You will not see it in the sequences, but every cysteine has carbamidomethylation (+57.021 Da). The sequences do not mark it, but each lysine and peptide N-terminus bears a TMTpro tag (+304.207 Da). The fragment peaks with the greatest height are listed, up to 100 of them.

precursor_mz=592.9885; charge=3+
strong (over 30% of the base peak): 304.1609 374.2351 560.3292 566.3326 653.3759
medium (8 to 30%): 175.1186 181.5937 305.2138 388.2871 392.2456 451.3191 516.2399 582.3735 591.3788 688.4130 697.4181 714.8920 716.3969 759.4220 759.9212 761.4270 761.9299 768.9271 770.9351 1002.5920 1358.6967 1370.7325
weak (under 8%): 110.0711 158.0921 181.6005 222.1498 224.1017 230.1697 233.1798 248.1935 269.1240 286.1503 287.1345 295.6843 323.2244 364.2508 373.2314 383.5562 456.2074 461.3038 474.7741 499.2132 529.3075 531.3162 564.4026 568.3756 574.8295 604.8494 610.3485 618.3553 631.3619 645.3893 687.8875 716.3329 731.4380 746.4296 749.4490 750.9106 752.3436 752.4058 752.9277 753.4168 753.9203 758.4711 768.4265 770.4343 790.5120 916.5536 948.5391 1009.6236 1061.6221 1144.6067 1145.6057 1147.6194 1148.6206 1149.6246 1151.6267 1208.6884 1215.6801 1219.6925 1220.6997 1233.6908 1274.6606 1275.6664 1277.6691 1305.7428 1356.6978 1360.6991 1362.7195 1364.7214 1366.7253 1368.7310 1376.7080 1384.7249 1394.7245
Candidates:
  S[+79.9663]PFLKPDER (99%)
Mods: phosphorylation on S1
Explained intensity: 42%
Backbone bonds with an ion: 7 of 8
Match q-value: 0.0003
Observed mass: 1775.944 Da
Residues whose order the peaks leave open: P6-D7
Annotated peaks: y2 at 304.1609, prec-98(3+) at 560.3292, y8(2+) at 653.3759, y1 at 175.1186, b7-98(2+) at 688.4130, y4 at 516.2399, whole tag at 305.2138, b5-98(2+) at 582.3735, internal-PFLKPD at 1002.5920, internal-PFLK at 790.5120, y4-17 at 499.2132, y5(2+) at 474.7741, b3-98 at 618.3553, y2-17 at 287.1345, y2-18 at 286.1503, y6(2+) at 531.3162, y5 at 948.5391, b4-98 at 731.4380, b8-98(2+) at 752.9277, b5(2+) at 631.3619, internal-KPD at 645.3893, y6 at 1061.6221, b3 at 716.3329, y1-17 at 158.0921, y7 at 1208.6884, y8 at 1305.7428, internal-LKPD at 758.4711, y7(2+) at 604.8494

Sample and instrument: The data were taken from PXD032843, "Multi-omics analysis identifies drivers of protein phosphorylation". Material from Mus musculus was analysed. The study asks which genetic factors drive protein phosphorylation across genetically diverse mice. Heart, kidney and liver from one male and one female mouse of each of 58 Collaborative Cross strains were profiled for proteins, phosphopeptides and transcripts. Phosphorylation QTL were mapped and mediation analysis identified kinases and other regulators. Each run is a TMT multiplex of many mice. Sample conditions: strain: Collaborative Cross strains (mixed in multiplex); material: heart; treatment: fasted 6 hours; extract: Fe-NTA phosphopeptide enrichment; multiplexed samples: male and female mice of 58 Collaborative Cross strains plus pooled reference. Digested with trypsin. The fragments were produced by HCD.